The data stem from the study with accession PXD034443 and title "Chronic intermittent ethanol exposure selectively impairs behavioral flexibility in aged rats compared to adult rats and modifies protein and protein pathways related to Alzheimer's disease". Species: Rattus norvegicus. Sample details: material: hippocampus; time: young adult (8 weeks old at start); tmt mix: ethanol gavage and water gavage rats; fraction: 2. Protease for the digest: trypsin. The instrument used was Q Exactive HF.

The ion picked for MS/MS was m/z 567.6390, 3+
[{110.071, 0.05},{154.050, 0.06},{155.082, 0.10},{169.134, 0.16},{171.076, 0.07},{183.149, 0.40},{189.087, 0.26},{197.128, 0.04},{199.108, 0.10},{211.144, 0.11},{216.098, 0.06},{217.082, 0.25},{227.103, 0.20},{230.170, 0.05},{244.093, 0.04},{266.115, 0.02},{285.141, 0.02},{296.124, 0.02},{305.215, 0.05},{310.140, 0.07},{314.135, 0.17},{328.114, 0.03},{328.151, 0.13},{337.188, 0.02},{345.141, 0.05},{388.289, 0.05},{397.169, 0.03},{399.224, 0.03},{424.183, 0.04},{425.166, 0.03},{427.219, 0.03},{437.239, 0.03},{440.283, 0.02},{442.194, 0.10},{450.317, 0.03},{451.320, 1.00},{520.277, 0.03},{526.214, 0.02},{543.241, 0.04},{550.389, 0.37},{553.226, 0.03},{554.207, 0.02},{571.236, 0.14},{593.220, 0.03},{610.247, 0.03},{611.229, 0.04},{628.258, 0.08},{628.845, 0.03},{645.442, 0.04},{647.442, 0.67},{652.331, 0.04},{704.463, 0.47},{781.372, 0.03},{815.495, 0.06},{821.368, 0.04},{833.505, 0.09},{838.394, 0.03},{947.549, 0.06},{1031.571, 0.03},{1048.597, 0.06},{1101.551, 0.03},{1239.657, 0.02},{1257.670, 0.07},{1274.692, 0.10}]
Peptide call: SEPIPETNEGPVK[TMTpro], confident
PTMs: a TMTpro tag on K13
Share of listed intensity explained: 85%
Bonds covered: 10 of 12
Protein: Protein disulfide-isomerase A3 (Pdia3, P11598)
Protein positions: 367-379
Species: Rattus norvegicus
Residues whose order the peaks leave open: S1-E2, P5-E6
Fragment assignments: y1 at 451.320; y3 at 647.442; y4 at 704.463; int(PI-CO) at 183.149; y2 at 550.389; a2 at 189.087; b2 at 217.082; int(EP) at 227.103; b3 at 314.135; int(PV-CO) at 169.134; int(PETNE) at 571.236; int(PET) at 328.151; int(PI) at 211.144; int(EP-CO) at 199.108; int(GP) at 155.082; int(PETN) at 442.194; y9 at 1274.692; y5 at 833.505; int(PETNEG) at 628.258; int(PET-H2O) at 310.140; y9-NH3 at 1257.670; y7 at 1048.597; y5-H2O at 815.495; int(TN) at 216.098; y6 at 947.549; intact tag at 305.215; int(ETN) at 345.141; int(PIPETN) at 652.331; int(PV) at 197.128; int(NE) at 244.093; int(EPIP) at 437.239; b4 at 427.219; y9-H2O(2+) at 628.845; a4 at 399.224; y7-NH3 at 1031.571; b3-H2O at 296.124